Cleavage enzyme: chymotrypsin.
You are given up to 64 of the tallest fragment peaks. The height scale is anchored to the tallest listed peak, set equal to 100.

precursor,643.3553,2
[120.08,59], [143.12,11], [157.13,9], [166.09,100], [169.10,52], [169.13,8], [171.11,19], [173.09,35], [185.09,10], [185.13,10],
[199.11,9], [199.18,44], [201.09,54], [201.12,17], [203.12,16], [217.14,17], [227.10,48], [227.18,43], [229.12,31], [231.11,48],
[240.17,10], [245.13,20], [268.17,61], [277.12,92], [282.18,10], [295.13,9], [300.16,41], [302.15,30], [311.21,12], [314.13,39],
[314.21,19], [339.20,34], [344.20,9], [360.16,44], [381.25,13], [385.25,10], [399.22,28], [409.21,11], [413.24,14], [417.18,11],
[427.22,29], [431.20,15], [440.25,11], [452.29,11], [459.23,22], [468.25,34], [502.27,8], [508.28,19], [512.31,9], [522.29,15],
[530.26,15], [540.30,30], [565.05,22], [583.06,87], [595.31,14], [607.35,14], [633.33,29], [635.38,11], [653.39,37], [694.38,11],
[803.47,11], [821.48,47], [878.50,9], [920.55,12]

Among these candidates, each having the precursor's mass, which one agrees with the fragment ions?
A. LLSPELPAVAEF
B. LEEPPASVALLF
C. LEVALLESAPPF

Answer: A

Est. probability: 99%
Labelled peaks: {"y1": 166.09, "y2-H2O": 277.12, "internal-PAV": 268.17, "Imm-F": 120.08, "b8": 821.48, "a2": 199.18, "b2": 227.18, "internal-VAE": 300.16, "internal-SPE": 314.13, "b6": 653.39, "internal-PAVA": 339.20, "internal-PAVAE": 468.25, "b5": 540.30, "y6": 633.33, "internal-LSPE": 427.22, "b3": 314.21, "internal-PELPA": 508.28, "b5-H2O": 522.29, "internal-PELPAV": 607.35, "internal-LPAV": 381.25, "b9": 920.55, "b8-H2O": 803.47, "b6-H2O": 635.38, "internal-LPA": 282.18, "a5": 512.31, "y2": 295.13}